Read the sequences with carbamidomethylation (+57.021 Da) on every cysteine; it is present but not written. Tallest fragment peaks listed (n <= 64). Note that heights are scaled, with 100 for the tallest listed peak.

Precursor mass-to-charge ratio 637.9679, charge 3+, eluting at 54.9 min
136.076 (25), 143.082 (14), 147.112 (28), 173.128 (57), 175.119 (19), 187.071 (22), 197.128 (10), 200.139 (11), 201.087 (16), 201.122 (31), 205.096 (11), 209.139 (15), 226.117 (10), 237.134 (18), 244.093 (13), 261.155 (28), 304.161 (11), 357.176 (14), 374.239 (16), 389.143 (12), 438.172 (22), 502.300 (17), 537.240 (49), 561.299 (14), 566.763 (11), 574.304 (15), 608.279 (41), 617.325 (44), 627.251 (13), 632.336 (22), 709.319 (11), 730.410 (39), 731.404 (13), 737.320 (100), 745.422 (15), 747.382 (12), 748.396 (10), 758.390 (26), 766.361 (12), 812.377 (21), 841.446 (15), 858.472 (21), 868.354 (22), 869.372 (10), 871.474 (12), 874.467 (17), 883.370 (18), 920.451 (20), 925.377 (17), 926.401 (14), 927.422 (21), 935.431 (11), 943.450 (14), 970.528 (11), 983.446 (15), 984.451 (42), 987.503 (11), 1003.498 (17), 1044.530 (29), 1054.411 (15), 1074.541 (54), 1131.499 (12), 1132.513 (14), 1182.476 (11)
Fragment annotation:
y1 147.112
y2 261.155
int. QID 357.176
y3 374.239
b4 438.172
y4 502.300
b5 537.240
b6 608.279
y5 617.325
y6 730.410
b7 737.320
y7-NH3 841.446
y7 858.472
b8 868.354
b9 925.377
y8 987.503
y9 1044.530
b10 1054.411
b11 1182.476
Putative IDs:
* HNDAVAEMGEQIDQLNK	0.99
Mods: none; Calculated mass: 1910.8792 Da; Mass error: +1.4 ppm; Observed mass: 1910.882 Da; Residues the ladder does not order: H1-A4

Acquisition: The sample analysed here came from Nasonia vitripennis. enzyme=trypsin. Instrument used: Q Exactive HF.